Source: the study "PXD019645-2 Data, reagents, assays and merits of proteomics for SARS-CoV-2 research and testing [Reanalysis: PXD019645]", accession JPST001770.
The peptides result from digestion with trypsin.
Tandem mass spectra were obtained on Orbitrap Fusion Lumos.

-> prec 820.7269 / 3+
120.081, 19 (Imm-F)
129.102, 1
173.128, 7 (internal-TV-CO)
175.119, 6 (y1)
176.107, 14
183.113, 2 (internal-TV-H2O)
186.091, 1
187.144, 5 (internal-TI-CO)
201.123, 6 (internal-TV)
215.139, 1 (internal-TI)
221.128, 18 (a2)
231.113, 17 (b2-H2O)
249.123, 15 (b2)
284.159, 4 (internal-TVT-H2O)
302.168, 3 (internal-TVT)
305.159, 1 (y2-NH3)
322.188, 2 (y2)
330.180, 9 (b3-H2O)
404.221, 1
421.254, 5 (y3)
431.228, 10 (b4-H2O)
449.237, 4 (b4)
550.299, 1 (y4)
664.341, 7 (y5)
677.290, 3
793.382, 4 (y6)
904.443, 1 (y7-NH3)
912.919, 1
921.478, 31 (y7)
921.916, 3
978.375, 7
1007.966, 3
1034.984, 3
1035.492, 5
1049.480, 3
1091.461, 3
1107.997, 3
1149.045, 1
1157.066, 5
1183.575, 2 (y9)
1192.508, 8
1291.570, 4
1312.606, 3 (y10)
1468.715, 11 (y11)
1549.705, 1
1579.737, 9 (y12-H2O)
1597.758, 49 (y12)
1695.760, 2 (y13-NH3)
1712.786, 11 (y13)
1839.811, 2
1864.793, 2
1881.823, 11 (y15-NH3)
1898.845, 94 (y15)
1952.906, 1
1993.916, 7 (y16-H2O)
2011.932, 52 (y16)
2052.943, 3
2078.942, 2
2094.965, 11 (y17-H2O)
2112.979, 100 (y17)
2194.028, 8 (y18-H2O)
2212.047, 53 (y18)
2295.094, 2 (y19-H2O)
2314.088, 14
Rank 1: FTVTIGEDEREFDKENEVFR (0.99)
Modifications: none; Elemental formula: C108H162N28O38; Precursor mass error: -0.7 ppm; Matched intensity: 87%; Bond coverage: 16 of 19; Order not fixed by the main ion series: F1-T2, G6-E7, F12-D13